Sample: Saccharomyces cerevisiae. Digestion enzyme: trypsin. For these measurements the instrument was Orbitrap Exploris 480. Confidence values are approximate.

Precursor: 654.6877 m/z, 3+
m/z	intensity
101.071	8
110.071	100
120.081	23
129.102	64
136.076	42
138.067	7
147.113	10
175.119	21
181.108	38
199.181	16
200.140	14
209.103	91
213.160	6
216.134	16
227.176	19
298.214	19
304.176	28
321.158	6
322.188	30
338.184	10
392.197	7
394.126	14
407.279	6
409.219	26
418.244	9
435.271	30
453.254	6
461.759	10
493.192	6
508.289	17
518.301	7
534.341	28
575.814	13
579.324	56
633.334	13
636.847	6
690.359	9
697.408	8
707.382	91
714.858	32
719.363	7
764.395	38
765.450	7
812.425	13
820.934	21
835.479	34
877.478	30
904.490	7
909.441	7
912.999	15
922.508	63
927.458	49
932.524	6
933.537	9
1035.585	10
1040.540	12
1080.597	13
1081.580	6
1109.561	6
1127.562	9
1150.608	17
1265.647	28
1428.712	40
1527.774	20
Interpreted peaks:
| m/z | ion |
|---|---|
| 101.071 | imm. Q |
| 110.071 | imm. H |
| 136.076 | imm. Y |
| 175.119 | y1 |
| 181.108 | a2 |
| 199.181 | internal LI-CO |
| 209.103 | b2 |
| 213.160 | internal IV |
| 216.134 | internal SK |
| 227.176 | internal LI |
| 298.214 | internal ALI |
| 304.176 | b3-H2O |
| 321.158 | y2-NH3 |
| 322.188 | b3 |
| 338.184 | y2 |
| 392.197 | y3-NH3 |
| 394.126 | internal YDD |
| 407.279 | a4 |
| 409.219 | y3 |
| 418.244 | y7++ |
| 435.271 | b4 |
| 461.759 | y8++ |
| 493.192 | internal VYDD |
| 508.289 | y4 |
| 518.301 | y9++ |
| 534.341 | b5 |
| 575.814 | y10++ |
| 579.324 | y5 |
| 633.334 | y11++ |
| 690.359 | y6-NH3 |
| 697.408 | b6 |
| 707.382 | y6 |
| 714.858 | y12++ |
| 764.395 | y13++ |
| 812.425 | b7 |
| 820.934 | y14++ |
| 835.479 | y7 |
| 877.478 | y15++ |
| 904.490 | y8-H2O |
| 909.441 | b8-H2O |
| 912.999 | y16++ |
| 922.508 | y8 |
| 927.458 | b8 |
| 1035.585 | y9 |
| 1040.540 | b9 |
| 1109.561 | b10-H2O |
| 1127.562 | b10 |
| 1265.647 | y11 |
| 1428.712 | y12 |
| 1527.774 | y13 |
Peptide candidates:
1. HALIVYDDLSKQAVAYR 0.99
Molecular formula: C89H140N24O26; Error: +2.1 ppm; Bond coverage: 16 of 16; Organism: Saccharomyces cerevisiae; Neutral mass: 1961.041 Da